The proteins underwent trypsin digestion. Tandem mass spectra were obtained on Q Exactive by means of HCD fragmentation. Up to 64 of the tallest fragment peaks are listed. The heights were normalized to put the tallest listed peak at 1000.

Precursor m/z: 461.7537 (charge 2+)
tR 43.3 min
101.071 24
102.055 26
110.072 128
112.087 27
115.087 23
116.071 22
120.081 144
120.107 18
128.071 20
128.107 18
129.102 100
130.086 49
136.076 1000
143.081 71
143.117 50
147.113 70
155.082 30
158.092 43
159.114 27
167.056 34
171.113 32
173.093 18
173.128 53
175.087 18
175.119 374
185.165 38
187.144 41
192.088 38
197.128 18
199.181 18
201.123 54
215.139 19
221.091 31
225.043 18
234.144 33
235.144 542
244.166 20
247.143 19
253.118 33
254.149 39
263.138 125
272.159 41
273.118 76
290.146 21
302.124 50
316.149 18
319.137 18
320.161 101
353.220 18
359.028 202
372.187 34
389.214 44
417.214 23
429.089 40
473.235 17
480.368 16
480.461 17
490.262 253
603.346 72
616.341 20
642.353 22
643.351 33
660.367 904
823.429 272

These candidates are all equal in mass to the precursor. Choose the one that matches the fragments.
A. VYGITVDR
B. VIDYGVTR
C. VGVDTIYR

A, i.e. VYGITVDR. Matched fragment ions of the b and y series: 9 for A, 2 for B and 2 for C.

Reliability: 99%
Ion assignments:
112.087 → Imm-R-17
136.076 → Imm-Y
143.117 → int(GI-28)
158.092 → y(1)-17
171.113 → int(GI)
173.128 → int(TV-28)
175.119 → y(1)
187.144 → int(IT-28)
197.128 → int(IT-18)
201.123 → int(TV)
215.139 → int(IT)
221.091 → int(YG)
235.144 → a(2)
254.149 → int(GIT-18)
263.138 → b(2)
272.159 → int(GIT)
273.118 → y(2)-17
290.146 → y(2)
316.149 → int(TVD)
320.161 → b(3)
372.187 → y(3)-17
389.214 → y(3)
473.235 → y(4)-17
490.262 → y(4)
603.346 → y(5)
642.353 → y(6)-18
660.367 → y(6)
823.429 → y(7)